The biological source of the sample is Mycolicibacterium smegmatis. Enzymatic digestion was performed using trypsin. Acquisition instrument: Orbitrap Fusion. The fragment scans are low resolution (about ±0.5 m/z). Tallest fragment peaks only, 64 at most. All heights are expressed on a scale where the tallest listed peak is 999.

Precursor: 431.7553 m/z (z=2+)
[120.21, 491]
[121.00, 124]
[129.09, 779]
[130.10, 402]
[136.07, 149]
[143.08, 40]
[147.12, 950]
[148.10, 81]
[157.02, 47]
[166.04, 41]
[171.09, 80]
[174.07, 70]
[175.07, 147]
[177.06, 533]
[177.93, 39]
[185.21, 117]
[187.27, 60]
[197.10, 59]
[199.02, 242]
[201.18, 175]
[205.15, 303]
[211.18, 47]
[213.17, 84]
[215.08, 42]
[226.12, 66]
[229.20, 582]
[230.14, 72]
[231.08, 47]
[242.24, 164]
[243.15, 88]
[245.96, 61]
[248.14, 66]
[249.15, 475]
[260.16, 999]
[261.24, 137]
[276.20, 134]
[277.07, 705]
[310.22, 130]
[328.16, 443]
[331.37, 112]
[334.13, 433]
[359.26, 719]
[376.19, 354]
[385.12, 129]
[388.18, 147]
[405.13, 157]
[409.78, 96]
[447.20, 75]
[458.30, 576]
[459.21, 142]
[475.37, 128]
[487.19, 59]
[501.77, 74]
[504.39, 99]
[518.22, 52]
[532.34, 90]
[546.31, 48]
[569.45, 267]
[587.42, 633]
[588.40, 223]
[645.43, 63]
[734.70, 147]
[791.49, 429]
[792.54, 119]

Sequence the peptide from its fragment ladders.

In neutral form, the 2+ precursor at m/z 431.7553 has a mass of 861.496 Da.

y-ion series, C-terminus onward, starting at 19.018 (water plus a proton):
y1 147.12: +128.10 = K/Q
y2 260.16: +113.04 = L/I
y3 359.26: +99.10 = V
y4 458.30: +99.04 = V
y5 587.42: +129.12 = E
y7 791.49: +204.07 = tentatively F + G, or G + M(+15.99), order unknown
From the final y ion to the whole peptide (MH+): 71.01 = A

b ions in order from the N-terminus, measured from a proton (1.007):
b(n) 129.09: +128.08 = tentatively K/Q, or A + G, order unknown
b(n) 276.20: +147.11 = F
b(n) 405.13: +128.93 = E
b(n) 504.39: +99.26 = V
From the final b ion to the full peptide (MH+, water subtracted): 340.10 = a stretch that the mass alone does not identify

From b 129.09, y 791.49 and the neutral mass: 57.07 = G

The matching sequence is AGFEVVLK, which has a calculated mass of 861.496 Da. Telling L from I or K from Q takes more than these masses.

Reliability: high, 99%
Peaks accounted for: y1 = 147.12; y2 = 260.16; y3 = 359.26; y4 = 458.30; y5 = 587.42; y7 = 791.49; b2 = 129.09; b3 = 276.20; b4 = 405.13; b5 = 504.39; y2-H2O = 242.24; b5-NH3 = 487.19; a3 = 248.14; imm(F) = 120.21; y4 iso1 = 459.21; y5 iso1 = 588.40; y7 iso1 = 792.54